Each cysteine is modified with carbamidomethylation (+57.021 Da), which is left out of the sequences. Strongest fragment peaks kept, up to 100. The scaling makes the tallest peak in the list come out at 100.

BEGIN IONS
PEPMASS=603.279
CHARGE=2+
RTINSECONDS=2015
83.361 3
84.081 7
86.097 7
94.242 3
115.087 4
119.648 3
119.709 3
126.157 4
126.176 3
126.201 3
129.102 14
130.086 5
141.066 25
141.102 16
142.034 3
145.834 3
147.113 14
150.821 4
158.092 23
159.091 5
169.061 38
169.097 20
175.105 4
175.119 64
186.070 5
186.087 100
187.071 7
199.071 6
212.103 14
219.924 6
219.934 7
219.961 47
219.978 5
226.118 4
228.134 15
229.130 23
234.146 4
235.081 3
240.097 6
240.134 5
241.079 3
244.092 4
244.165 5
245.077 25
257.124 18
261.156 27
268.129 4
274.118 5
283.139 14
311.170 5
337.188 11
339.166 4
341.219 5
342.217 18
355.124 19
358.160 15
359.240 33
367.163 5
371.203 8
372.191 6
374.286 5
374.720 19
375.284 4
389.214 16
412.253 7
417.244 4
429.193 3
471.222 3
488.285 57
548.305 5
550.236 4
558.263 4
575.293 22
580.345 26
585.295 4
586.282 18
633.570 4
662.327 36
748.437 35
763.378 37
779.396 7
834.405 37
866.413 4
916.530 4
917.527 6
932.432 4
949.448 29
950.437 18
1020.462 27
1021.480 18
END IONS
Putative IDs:
1. ANADATSWQNK (prob. 0.99)
Modified residues: none | Calculated monoisotopic mass: 1204.5473 Da | Share of listed intensity explained: 40% | Source protein: Paramyosin, long form (Prm, P35415) | Measured neutral mass: 1204.543 Da | Order taken from the database: A1-N2
Ions assigned: immonium K-NH3 at 84.081 | y1-H2O at 129.102 | y1-NH3 at 130.086 | y1 at 147.113 | a2 at 158.092 | immonium W at 159.091 | b2-NH3 at 169.061 | b2 at 186.087 | a3 at 229.130 | b3-NH3 at 240.097 | b3 at 257.124 | y2 at 261.156 | b4-NH3 at 355.124 | y3-H2O at 371.203 | y3-NH3 at 372.191 | y3 at 389.214 | y4-NH3 at 558.263 | y4 at 575.293 | y5 at 662.327 | y6 at 763.378 | y7 at 834.405 | y8 at 949.448

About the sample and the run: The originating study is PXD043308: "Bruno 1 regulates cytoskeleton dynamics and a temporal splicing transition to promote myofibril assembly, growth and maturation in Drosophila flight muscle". Biological source: Drosophila melanogaster. Conditions of this sample: material: flight muscle. The proteins underwent trypsin digestion. Acquisition details: instrument Q Exactive HF, fragmentation HCD.